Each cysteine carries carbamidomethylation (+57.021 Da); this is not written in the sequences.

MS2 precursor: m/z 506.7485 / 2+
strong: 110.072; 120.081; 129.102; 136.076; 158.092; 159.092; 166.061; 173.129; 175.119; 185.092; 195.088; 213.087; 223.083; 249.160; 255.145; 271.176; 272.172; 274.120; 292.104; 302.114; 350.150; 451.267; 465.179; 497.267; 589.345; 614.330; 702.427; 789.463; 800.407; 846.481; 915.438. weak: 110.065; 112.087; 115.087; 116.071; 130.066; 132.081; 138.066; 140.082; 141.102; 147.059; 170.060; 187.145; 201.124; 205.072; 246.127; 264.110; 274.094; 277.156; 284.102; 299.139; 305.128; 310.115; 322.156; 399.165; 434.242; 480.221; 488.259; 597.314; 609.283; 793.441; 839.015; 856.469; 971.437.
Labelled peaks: 175.119 (y1), 451.267 (y3), 614.330 (y4), 800.407 (y5), 915.438 (y6), 213.087 (b2), 399.165 (b3), 158.092 (y1-NH3), 271.176 (y2-NH3), 434.242 (y3-NH3), 185.092 (a2), 249.160 (YI-CO internal), 274.120 (DW-CO internal), 277.156 (YI internal), 302.114 (DW internal), 322.156 (WY-CO internal), 350.150 (WY internal), 465.179 (DWY internal), 112.087 (immonium R-NH3), 136.076 (immonium Y), 159.092 (immonium W)
Peptide: PDWYYIR
Conf.: very high, 99%
Formula: C50H65N11O12 | Theoretical neutral mass: 1011.4814 Da | Share of listed intensity explained: 53% | Bonds covered: 5 of 6 | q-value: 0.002 | Order not shown by the fragments: Y5-I6

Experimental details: Source organism: Arabidopsis thaliana. Conditions of this sample: material: seedlings, 3 days old; strain: Col-0; genotype: pACTIN2::FLAG-eL18y transgenic; extract: anti-FLAG immunoprecipitate; method: in-gel digest, nanoLC-MS/MS Q Exactive. The proteins underwent trypsin digestion. Fragmentation type: HCD.